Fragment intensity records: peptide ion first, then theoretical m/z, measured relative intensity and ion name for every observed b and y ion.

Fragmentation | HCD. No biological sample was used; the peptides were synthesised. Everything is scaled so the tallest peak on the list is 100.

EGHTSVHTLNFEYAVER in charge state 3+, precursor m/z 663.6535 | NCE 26
175.119:21 y1
324.130:23 b3
374.672:28 b7^2+
403.230:9 y3
425.196:63 b8^2+
457.224:7 y7^2+
474.267:9 y4
481.738:23 b9^2+
538.760:46 b10^2+
612.294:27 b11^2+
637.330:72 y5
676.815:36 b12^2+
689.841:21 y11^2+
748.337:9 b7
758.347:8 b13^2+
766.373:66 y6
782.891:21 y13^2+
833.415:48 y14^2+
913.441:50 y7
1027.484:100 y8
1140.568:39 y9
1241.616:7 y10

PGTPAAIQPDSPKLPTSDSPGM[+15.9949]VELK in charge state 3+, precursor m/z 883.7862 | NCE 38
147.113:17 y1
155.081:100 b2
256.129:57 b3
260.197:23 y2
389.239:11 y3
424.219:11 b5
488.308:12 y4
495.256:23 b6
608.340:11 b7
638.808:3 y12^2+
692.365:4 y6
695.350:3 y13^2+
736.399:10 b8
789.417:19 y7
807.924:2 y15^2+
851.440:1 y16^2+
876.450:16 y8
948.479:2 b10
957.480:3 y18^2+
991.477:3 y9
1035.510:3 b11
1078.509:7 y10
1179.556:5 y11
1276.609:26 y12
1389.693:3 y13
1614.841:2 y15

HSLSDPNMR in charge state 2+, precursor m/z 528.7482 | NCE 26
175.119:4 y1
225.098:44 b2
338.182:6 b3
425.214:2 b4
517.255:100 y4
540.241:56 b5
632.282:4 y5
719.314:18 y6
832.398:44 y7
919.430:51 y8

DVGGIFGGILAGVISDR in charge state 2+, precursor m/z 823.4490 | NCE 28
175.119:7 y1
215.103:8 b2
272.124:5 b3
290.146:4 y2
329.146:62 b4
377.178:19 y3
442.230:37 b5
490.262:20 y4
589.298:15 b6
602.838:7 y12^2+
646.352:46 y6
659.380:2 y13^2+
687.891:1 y14^2+
703.341:9 b8
716.401:6 y15^2+
717.389:40 y7
765.936:1 y16^2+
816.425:11 b9
830.473:51 y8
929.509:7 b10
943.557:11 y9
1000.579:32 y10
1057.600:77 y11
1156.636:3 b13
1204.668:100 y12
1317.753:4 y13
1374.774:2 y14
1431.795:5 y15

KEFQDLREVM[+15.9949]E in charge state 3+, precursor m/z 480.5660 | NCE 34
148.060:100 y1
258.145:4 b2
267.140:2 b4^2+
295.096:12 y2
324.653:1 b5^2+
405.213:7 b3
454.213:4 y7^2+
459.246:26 b7^2+
523.767:86 b8^2+
533.272:3 b4
573.301:75 b9^2+
646.819:11 b10^2+
648.299:30 b5
679.308:3 y5
1046.526:2 b8
1145.595:2 b9

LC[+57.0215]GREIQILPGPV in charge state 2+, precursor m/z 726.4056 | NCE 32
215.139:83 y2
272.160:27 y3
274.122:1 b2
369.213:100 y4
429.219:11 b7^2+
482.297:11 y5
485.761:4 b8^2+
487.245:1 b4
616.287:2 b5
729.371:3 b6
857.430:13 b7
965.567:1 y9
970.514:29 b8
1083.598:96 b9
1178.689:1 y11
1237.672:11 b11

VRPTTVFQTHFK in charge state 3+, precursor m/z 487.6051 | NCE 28
147.113:34 y1
256.177:4 b2
278.166:4 b5^2+
294.181:19 y2
327.700:4 b6^2+
330.677:5 y5^2+
401.235:3 b7^2+
404.211:41 y6^2+
431.240:16 y3
453.745:9 y7^2+
454.277:10 b4
465.264:4 b8^2+
532.288:43 y4
555.325:93 b5
584.317:6 b10^2+
654.393:100 b6
657.851:6 b11^2+
660.346:48 y5
801.462:15 b7
807.415:92 y6
906.483:8 y7
929.520:3 b8
1030.568:4 b9

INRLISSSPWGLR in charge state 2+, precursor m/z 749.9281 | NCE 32
175.119:100 y1
228.134:19 b2
345.224:15 y3
384.235:40 b3
628.357:27 y5
715.389:17 y6
802.421:15 y7
871.500:29 b8
889.453:59 y8
1002.537:50 y9
1115.621:51 y10
1324.737:19 b12

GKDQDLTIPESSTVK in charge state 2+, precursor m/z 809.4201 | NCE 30
147.113:5 y1
186.124:14 b2
246.181:4 y2
301.151:9 b3
347.229:3 y3
429.209:5 b4
434.261:3 y4
521.293:9 y5
544.236:13 b5
650.336:3 y6
657.320:12 b6
747.388:100 y7
758.368:8 b7
780.909:2 y14^2+
860.472:19 y8
871.452:25 b8
961.520:31 y9
1074.604:17 y10
1097.547:1 b10
1189.631:12 y11
1271.611:1 b12
1317.690:5 y12
1372.659:1 b13
1432.717:10 y13
1471.728:1 b14

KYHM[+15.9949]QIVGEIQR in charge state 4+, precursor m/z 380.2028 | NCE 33
175.119:50 y1
208.634:4 y3^2+
288.634:8 b4^2+
292.166:2 b2
303.178:100 y2
352.663:31 b5^2+
409.205:23 b6^2+
416.262:35 y3
429.224:7 b3
458.739:4 b7^2+
487.250:5 b8^2+
545.304:5 y4
576.260:5 b4
602.326:13 y5
701.394:1 y6
704.318:11 b5
817.403:5 b6
916.471:1 b7
973.492:2 b8

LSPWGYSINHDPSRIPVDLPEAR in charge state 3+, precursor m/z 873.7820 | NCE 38
175.119:40 y1
201.123:32 b2
246.156:44 y2
472.251:10 y4
585.336:100 y5
675.380:82 y12^2+
801.423:8 y14^2+
858.445:11 y15^2+
896.484:17 y8
958.503:13 y17^2+
1040.035:9 y18^2+
1068.545:30 y19^2+
1161.585:14 y20^2+
1210.111:12 y21^2+
1349.754:14 y12